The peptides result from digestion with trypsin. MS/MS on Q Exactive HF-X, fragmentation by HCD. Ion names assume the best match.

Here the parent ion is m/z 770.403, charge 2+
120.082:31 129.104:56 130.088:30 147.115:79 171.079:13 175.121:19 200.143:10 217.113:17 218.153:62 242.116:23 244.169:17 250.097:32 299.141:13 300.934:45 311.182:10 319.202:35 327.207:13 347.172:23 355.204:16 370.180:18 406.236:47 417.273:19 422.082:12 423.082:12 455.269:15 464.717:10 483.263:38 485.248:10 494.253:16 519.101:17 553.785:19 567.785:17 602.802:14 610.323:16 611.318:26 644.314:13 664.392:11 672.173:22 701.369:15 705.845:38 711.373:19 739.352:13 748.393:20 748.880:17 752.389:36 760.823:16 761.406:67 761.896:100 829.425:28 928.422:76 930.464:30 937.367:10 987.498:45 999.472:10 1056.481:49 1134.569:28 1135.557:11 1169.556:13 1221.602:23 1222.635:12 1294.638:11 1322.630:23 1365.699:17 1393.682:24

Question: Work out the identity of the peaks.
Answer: 120.082: imm F; 129.104: y1-H2O; 130.088: y1-NH3; 147.115: y1; 200.143: y2-H2O; 218.153: y2; 319.202: y3; 406.236: y4; 485.248: b9-H2O++; 494.253: b9++; 567.785: b10++; 602.802: b11-NH3++; 610.323: y6; 701.369: b6; 711.373: y7; 761.406: prec-H2O++; 761.896: prec-NH3++; 829.425: b7; 930.464: b8; 987.498: b9; 1134.569: b10; 1221.602: b11; 1322.630: b12; 1365.699: y13-H2O; 1393.682: b13

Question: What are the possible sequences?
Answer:
#1 RELSSQQTGFSTAK (0.99)